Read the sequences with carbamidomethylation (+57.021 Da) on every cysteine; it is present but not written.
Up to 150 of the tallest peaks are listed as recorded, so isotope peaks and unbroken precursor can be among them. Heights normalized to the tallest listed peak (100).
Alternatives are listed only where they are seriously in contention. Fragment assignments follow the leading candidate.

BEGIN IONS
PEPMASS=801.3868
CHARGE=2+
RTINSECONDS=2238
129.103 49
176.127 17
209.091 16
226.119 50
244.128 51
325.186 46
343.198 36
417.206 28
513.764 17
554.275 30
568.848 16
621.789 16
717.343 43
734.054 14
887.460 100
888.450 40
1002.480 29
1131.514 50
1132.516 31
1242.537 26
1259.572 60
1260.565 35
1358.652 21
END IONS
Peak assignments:
y4: 554.275
y5: 717.343
y7: 887.460
y8: 1002.480
y9: 1131.514
y10: 1259.572
y11: 1358.652
b2: 244.128
b3: 343.198
y10-NH3: 1242.537
y10-NH3^2: 621.789
b2-H2O: 226.119
b3-H2O: 325.186
y9 iso1: 1132.516
y10 iso1: 1260.565
Sequences that fit:
1. DKVQEDGLYHQNR (secure)
Modifications: none
Formula: C67H104N22O24
Explained intensity: 76%
Protein: Ribonucleoside-diphosphate reductase (nrdE, A0A0H2ZNG8)
Protein positions: 563-575
Taxon: Streptococcus pneumoniae
Measured neutral mass: 1600.759 Da

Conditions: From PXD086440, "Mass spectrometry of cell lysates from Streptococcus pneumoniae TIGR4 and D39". Species listed for the study: Streptococcus pneumoniae TIGR4 and Streptococcus pneumoniae D39. Protein cleavage by trypsin. Measured on Q Exactive HF.